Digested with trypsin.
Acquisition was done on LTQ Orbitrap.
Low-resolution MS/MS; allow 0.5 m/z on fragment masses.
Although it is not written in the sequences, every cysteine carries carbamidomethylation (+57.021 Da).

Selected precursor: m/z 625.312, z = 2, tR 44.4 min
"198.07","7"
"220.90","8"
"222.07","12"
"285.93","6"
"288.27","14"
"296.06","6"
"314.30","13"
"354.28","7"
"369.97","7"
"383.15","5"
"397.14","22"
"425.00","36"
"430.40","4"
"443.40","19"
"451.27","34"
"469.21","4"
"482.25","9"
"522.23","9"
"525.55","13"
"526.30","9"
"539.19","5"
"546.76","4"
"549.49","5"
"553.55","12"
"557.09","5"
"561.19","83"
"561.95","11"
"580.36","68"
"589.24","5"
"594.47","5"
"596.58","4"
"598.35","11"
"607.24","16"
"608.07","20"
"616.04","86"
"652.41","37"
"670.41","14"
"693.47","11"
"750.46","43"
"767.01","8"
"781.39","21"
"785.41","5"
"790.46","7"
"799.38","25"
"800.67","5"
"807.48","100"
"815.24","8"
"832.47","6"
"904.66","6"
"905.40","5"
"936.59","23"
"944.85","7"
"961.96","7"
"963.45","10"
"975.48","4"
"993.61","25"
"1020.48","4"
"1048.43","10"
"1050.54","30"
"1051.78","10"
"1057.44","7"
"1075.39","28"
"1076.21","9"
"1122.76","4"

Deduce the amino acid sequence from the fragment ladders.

Neutral mass 1248.609 Da (precursor m/z 625.312, 2+).

y series, C-terminal end first, starting from the mass of water plus a proton (19.018):
y2 288.27: +269.25 = maybe L/I + R; order not shown
y3 451.27: +163.00 = Y
y4 580.36: +129.09 = E
y5 693.47: +113.11 = L/I
y6 750.46: +56.99 = G
y7 807.48: +57.02 = G
y8 936.59: +129.11 = E
y9 993.61: +57.02 = G
y10 1050.54: +56.93 = G
How far from the last y ion to MH+? 199.08 = maybe A + K/Q; order not shown

b series from the N-terminal end, starting value H+ (1.007):
b? 314.30: +313.29 = a gap that this step does not resolve
b? 670.41: +356.11 = a gap that this step does not resolve
b? 799.38: +128.97 = E
Delta mass, final b ion to full peptide (MH+ minus water): 432.23 = a gap that this step does not resolve

Partial sequence: <gap 199.08>GGEGGLEY<gap 269.25>. Mass does not tell L from I, so L stands for either.

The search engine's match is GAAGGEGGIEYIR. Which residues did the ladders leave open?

The gap of 199.08 is GAA, calculated 199.096.
The gap of 269.25 is IR, calculated 269.185.
Its calculated mass is 1248.610 Da, and the precursor gives 1248.609.

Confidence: confident, 99%
Fragment annotation:
mz,ion
807.48,y7
616.04,parent-H2O 2+
561.19,y11 2+
580.36,y4
750.46,y6
652.41,b9-H2O
451.27,y3
1050.54,y10
993.61,y9
799.38,b10
936.59,y8
781.39,b10-H2O
670.41,b9
288.27,y2
314.30,b5
693.47,y5
482.25,b7-H2O
790.46,y7-NH3
296.06,b5-H2O
539.19,b8-H2O
975.48,y9-H2O